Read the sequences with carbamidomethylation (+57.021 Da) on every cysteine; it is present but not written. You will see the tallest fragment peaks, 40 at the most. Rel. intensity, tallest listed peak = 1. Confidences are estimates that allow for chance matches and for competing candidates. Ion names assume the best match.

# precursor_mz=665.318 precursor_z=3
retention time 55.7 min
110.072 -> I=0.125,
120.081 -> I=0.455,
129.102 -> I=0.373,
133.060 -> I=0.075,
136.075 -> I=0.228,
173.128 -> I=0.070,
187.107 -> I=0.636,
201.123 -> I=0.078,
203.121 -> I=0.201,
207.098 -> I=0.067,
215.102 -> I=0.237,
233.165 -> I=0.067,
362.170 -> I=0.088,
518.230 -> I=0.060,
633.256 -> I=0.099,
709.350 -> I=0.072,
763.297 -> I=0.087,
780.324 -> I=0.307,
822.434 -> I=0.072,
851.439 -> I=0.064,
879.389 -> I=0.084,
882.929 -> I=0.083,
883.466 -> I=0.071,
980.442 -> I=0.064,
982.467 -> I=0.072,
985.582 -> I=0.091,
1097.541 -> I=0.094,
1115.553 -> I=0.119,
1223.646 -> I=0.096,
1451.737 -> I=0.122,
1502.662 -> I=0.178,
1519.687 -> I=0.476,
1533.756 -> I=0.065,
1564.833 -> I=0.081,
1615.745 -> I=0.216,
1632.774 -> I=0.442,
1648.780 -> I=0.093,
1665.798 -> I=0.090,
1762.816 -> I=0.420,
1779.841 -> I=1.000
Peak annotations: 133.06 y1 +N | 518.23 y4 +RDN | 633.26 y5 +D | 780.32 y6 +F | 879.39 y7 +V | 980.44 y8 +T | 1519.69 y12 | 1632.77 y13 +I | 1779.84 y14 +F | 215.10 b2 +DV | 362.17 b3 +F | 851.44 b7 | 1115.55 b9 +YT | 763.30 y6-NH3 | 1502.66 y12-NH3 | 1615.75 y13-NH3 | 1762.82 y14-NH3 | 1097.54 b9-H2O | 187.11 a2 | 173.13 internal TV-CO | 201.12 internal TV | 120.08 imm(F) | 136.08 imm(Y)
Peptide: DVFIGRYYTVFDRDNN
Posterior probability: 99%
Other possibilities: nothing close
Modifications: none | Molecular formula: C90H128N24O28 | Monoisotopic mass: 1992.9330 Da | Intensity explained: 75% | From protein: Cathepsin D (CTSD, P07339) | Protein's organism: Homo sapiens | Neutral mass: 1992.932 Da

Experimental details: The specimen is from Homo sapiens. Sample details: material: jejunum biopsy tissue; extract: peptides, guanidine HCl homogenate, acetonitrile precipitation, HLB solid phase extraction, reduced and alkylated. No protease digestion was performed before the peptides were measured. Spectra from Q Exactive.